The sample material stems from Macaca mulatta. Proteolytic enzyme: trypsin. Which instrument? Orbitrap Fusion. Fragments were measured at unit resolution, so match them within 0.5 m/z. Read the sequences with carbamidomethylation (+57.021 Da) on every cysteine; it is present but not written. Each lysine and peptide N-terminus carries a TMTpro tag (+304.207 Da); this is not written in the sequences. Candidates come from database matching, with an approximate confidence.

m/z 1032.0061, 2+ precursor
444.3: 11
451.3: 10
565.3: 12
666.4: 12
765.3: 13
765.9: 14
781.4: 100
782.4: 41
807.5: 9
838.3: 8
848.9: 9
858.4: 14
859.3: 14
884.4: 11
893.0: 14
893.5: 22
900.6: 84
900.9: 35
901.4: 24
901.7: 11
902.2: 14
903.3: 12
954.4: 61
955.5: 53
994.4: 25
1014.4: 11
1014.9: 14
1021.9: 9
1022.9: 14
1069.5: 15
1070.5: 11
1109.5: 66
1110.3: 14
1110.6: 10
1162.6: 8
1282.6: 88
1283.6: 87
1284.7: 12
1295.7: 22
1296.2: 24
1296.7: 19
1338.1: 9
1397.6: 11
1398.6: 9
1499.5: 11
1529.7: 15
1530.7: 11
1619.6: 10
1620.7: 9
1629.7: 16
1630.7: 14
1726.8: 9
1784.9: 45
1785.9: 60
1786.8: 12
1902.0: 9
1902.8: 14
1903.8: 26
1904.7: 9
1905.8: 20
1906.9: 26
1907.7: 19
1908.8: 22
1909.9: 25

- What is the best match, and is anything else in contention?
  EMTDGGVDFSFEVIGR, 99%

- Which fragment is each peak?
  444.3 → y4+
565.3 → b2+
666.4 → b3+
781.4 → b4+
782.4 → b4+ isotope
807.5 → y7+
838.3 → b5+
954.4 → y8+
994.4 → b7+
1022.9 → parent-H2O++
1069.5 → y9+
1070.5 → y9+ isotope
1109.5 → b8+
1110.3 → b8+ isotope
1282.6 → y12+
1283.6 → y12+ isotope
1397.6 → y13+
1398.6 → y13+ isotope
1619.6 → b12+
1620.7 → b12+ isotope
1629.7 → y15+
1630.7 → y15+ isotope

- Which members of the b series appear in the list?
  b2, b3, b4, b5, b7, b8 and b12.

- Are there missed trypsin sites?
  The peptide contains none.

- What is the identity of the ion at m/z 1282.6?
  The ion y12+ gives the peak at m/z 1282.6; it corresponds to the last 12 residues (GGVDFSFEVIGR), charge 1+.